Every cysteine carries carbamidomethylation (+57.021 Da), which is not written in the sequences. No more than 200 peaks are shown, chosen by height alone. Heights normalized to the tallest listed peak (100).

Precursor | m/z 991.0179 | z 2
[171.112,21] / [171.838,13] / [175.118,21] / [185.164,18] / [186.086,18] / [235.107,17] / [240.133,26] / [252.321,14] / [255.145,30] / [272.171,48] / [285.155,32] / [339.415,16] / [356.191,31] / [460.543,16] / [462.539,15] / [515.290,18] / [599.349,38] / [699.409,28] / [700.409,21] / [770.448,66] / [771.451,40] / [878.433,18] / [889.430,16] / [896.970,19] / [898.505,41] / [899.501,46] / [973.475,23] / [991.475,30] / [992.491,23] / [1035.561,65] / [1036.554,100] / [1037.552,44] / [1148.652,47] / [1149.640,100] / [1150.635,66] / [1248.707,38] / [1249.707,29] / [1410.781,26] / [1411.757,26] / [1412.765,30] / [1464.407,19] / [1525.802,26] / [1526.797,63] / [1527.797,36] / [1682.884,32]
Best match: AVQGVDYVLHQ[+0.9840]AALGSVPR
Confidence: highly likely
Mods: deamidation on Q11
Elemental formula: C88H141N25O27
Theoretical neutral mass: 1980.0429 Da
Precursor mass error: -10.9 ppm
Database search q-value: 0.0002
Protein: NAD-dependent epimerase/dehydratase (Fjoh_0359, A5FN21)
Location: 72-90
Order taken from the database: A1-V2, A13-L14, G15-V17
Explained peaks:
171.11: b2
175.12: y1
186.09: internal QG
255.15: y2-NH3
272.17: y2
285.16: internal VQG
356.19: b4
515.29: y5
699.41: y7
700.41: y7 M+1
770.45: y8
771.45: y8 M+1
896.97: y17-H2O++
899.50: y9
1036.55: y10
1037.55: y10 M+1
1149.64: y11
1150.64: y11 M+1
1248.71: y12
1249.71: y12 M+1
1411.76: y13
1412.77: y13 M+1
1526.80: y14
1527.80: y14 M+1
1682.88: y16

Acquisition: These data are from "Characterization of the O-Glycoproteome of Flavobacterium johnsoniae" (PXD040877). The specimen is from Flavobacterium johnsoniae UW101. Recorded for this sample: strain: UW101; material: soluble fraction; extract: SDS-PAGE gel bands, trypsin digest. For digestion, trypsin was used. Spectra were acquired on Orbitrap Fusion Lumos.